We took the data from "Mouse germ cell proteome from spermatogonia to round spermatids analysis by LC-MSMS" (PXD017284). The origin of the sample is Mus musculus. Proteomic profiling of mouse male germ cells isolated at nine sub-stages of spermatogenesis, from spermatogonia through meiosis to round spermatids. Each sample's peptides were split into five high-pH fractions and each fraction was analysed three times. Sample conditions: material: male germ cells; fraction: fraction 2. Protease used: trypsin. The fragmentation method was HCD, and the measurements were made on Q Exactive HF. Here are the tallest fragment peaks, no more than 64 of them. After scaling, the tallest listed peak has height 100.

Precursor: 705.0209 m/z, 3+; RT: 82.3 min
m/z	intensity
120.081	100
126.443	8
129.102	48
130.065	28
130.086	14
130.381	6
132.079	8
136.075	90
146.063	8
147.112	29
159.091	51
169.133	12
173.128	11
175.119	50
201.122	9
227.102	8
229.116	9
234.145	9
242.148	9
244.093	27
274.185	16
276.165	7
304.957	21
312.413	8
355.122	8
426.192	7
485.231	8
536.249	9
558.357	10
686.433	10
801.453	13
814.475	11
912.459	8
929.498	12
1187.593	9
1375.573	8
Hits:
* GEGLQEGVDWLQDQIQAVK [90%]
Mods: none; Molecular formula: C92H145N25O32; Mass error: -3.7 ppm; Bond coverage: 6 of 18; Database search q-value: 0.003; Organism: Mus musculus; Neutral mass: 2112.041 Da
Matched peaks:
| m/z | ion |
|---|---|
| 129.102 | y1-H2O |
| 130.086 | y1-NH3 |
| 147.112 | y1 |
| 159.091 | immonium W |
| 244.093 | b3 |
| 485.231 | b5 |
| 558.357 | y5 |
| 801.453 | y7 |
| 929.498 | y8 |